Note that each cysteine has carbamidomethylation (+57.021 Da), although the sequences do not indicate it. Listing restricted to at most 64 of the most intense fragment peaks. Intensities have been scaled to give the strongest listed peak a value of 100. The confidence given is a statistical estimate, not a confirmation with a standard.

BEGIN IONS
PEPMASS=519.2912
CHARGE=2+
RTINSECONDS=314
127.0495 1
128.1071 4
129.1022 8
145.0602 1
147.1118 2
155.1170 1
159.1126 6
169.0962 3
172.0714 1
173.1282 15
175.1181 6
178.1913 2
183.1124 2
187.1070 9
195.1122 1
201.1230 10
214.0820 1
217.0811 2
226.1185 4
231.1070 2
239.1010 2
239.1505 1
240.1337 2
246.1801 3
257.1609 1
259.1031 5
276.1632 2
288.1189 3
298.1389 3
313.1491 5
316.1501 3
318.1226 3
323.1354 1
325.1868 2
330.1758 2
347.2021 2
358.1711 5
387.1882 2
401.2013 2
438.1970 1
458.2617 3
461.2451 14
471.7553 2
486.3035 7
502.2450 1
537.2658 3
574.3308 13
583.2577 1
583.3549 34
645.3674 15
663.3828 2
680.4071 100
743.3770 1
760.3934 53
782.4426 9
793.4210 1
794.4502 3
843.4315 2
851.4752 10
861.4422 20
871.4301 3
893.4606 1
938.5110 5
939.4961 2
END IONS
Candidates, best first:
1) VSGNPPPTIR [99%]
Modifications: none; Molecular formula: C45H76N14O14; Calculated monoisotopic mass: 1036.5665 Da; Precursor error: +1.3 ppm; Bonds covered: 7 of 9; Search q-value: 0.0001; Residues the ladder does not order: P7-I9
Fragment assignments: {"127.0495": "int. SG-H2O", "145.0602": "int. SG", "159.1126": "a2", "169.0962": "b2-H2O", "172.0714": "int. GN", "175.1181": "y1", "187.1070": "b2", "195.1122": "int. PP", "226.1185": "b3-H2O", "259.1031": "int. SGN", "330.1758": "a4", "358.1711": "b4", "438.1970": "b5-NH3", "461.2451": "y9-NH3^2+", "486.3035": "y4", "583.3549": "y5", "663.3828": "y6-NH3", "680.4071": "y6", "794.4502": "y7", "851.4752": "y8", "938.5110": "y9"}

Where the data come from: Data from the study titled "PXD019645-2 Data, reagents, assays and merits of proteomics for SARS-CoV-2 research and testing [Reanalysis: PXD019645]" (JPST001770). The proteins had been digested by trypsin. The mass spectrometer was Orbitrap Fusion Lumos.